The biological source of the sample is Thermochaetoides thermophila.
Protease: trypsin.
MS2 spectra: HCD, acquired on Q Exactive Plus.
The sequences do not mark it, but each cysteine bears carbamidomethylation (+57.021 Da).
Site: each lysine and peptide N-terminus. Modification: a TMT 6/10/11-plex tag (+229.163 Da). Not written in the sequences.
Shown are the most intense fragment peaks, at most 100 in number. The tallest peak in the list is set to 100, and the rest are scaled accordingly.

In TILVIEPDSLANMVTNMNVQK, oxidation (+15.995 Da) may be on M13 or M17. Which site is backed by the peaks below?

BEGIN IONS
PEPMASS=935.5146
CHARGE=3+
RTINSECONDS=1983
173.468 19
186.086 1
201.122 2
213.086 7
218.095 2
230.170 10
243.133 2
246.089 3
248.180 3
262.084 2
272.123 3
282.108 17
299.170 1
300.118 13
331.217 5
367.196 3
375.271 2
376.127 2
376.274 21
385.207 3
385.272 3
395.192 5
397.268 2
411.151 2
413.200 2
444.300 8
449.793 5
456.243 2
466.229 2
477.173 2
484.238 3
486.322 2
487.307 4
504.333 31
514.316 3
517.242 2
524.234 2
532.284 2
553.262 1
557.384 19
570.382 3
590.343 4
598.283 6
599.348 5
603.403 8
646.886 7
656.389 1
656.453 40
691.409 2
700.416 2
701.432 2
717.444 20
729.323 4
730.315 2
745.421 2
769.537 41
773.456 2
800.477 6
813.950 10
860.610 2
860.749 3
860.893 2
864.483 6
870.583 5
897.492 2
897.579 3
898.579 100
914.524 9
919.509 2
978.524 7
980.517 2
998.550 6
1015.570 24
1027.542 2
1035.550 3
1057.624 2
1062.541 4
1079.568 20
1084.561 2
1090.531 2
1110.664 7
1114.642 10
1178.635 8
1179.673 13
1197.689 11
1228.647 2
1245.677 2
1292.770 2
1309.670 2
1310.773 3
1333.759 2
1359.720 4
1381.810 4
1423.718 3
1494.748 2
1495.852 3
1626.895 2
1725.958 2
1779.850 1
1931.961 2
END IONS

Localized to M17: TILVIEPDSLANMVTNM(+15.99)NVQK. When tested against y6 at 978.524, y7 at 1079.568 and y8 at 1178.635, the placement at M17 holds and the placement at M13 does not.

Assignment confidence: 99%
Assignments:
* 186.09 = internal-AN
* 201.12 = internal-SL
* 213.09 = internal-PD
* 218.10 = internal-NM-CO
* 230.17 = intact tag
* 243.13 = internal-IE
* 246.09 = internal-NM
* 262.08 = internal-NM(+15.99)
* 282.11 = internal-PDS-H2O
* 299.17 = internal-LAN
* 300.12 = internal-PDS
* 331.22 = b1
* 376.13 = internal-NM(+15.99)N
* 376.27 = y1
* 413.20 = internal-PDSL
* 444.30 = b2
* 477.17 = internal-TNM(+15.99)N
* 484.24 = internal-PDSLA
* 486.32 = y2-H2O
* 487.31 = y2-NH3
* 504.33 = y2
* 557.38 = b3
* 598.28 = internal-PDSLAN
* 603.40 = y3
* 656.45 = b4
* 700.42 = y4-NH3
* 717.44 = y4
* 769.54 = b5
* 800.48 = y5-CH4SO
* 864.48 = y5
* 870.58 = a6
* 898.58 = b6
* 914.52 = y6-CH4SO
* 978.52 = y6
* 1015.57 = y7-CH4SO
* 1062.54 = y7-NH3
* 1079.57 = y7
* 1110.66 = b8
* 1114.64 = y8-CH4SO
* 1178.64 = y8
* 1179.67 = b9-H2O
* 1197.69 = b9
* 1228.65 = y20-H2O^2+
* 1245.68 = y9-CH4SO
* 1292.77 = b10-H2O
* 1309.67 = y9
* 1310.77 = b10
* 1359.72 = y10-CH4SO
* 1381.81 = b11
* 1423.72 = y10
* 1494.75 = y11
* 1495.85 = b12
* 1626.90 = b13
* 1725.96 = b14